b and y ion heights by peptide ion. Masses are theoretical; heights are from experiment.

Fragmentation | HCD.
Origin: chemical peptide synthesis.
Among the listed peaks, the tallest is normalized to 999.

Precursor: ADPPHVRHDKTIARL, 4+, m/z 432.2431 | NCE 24
187.071 90 b2
359.240 10 y3
449.265 70 y11^3
472.324 10 y4
481.616 160 y12^3
513.967 999 y13^3
552.309 30 y14^3
573.372 10 y5
673.394 20 y11^2
721.921 30 y12^2

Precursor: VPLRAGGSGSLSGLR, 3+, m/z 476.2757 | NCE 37
175.119 180 y1
288.203 20 y2
345.224 160 y3
432.257 669 y4
545.341 180 y5
559.307 70 y12^2
615.849 270 y13^2
632.373 90 y6
664.376 999 y14^2
689.394 70 y7
776.426 20 y8
795.447 30 b9
833.448 20 y9
882.479 60 b10
890.469 60 y10
961.506 110 y11

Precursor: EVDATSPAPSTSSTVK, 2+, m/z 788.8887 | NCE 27
147.113 20 y1
229.118 50 b2
344.145 100 b3
347.229 10 y3
403.716 20 y8^2
415.182 90 b4
434.261 20 y4
487.761 70 y10^2
516.230 70 b5
521.293 20 y5
531.277 40 y11^2
603.262 50 b6
622.341 20 y6
806.425 340 y8
877.463 70 y9
974.515 999 y10
1061.547 440 y11
1162.595 230 y12
1233.632 50 y13
1348.659 80 y14

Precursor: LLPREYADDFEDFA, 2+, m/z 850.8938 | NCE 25
227.175 649 b2
237.123 999 y2
352.150 260 y3
480.329 70 b4
481.193 60 y4
537.267 200 b9^2
609.372 110 b5
610.801 120 b10^2
628.261 60 y5
675.322 210 b11^2
732.836 809 b12^2
737.810 390 y12^2
772.435 310 b6
806.370 120 b13^2
843.472 260 b7
958.499 250 b8
1073.526 549 b9
1220.595 420 b10
1349.637 529 b11
1464.664 889 b12
1474.612 270 y12

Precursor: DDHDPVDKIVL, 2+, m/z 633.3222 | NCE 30
132.102 250 y1
231.170 470 y2
368.120 280 b3
461.699 310 b8^2
472.349 60 y4
483.147 879 b4
518.241 999 b9^2
567.775 759 b10^2
587.376 30 y5
679.268 410 b6
783.497 260 y7
794.295 529 b7
898.524 40 y8
922.390 559 b8
1035.474 230 b9
1134.543 40 b10

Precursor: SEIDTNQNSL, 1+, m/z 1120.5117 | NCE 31
217.082 999 b2
330.166 250 b3
445.193 400 b4
461.235 240 y4
660.284 390 b6
788.342 420 b7

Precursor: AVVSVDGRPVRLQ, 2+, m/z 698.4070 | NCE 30
147.076 83 y1
171.113 83 b2
413.256 999 y7^2
568.830 83 b11^2
612.383 166 y5

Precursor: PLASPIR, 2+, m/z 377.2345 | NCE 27
175.119 60 y1
211.144 190 b2
282.181 40 b3
369.213 20 b4
385.256 80 y3
472.288 160 y4
543.325 999 y5
656.409 529 y6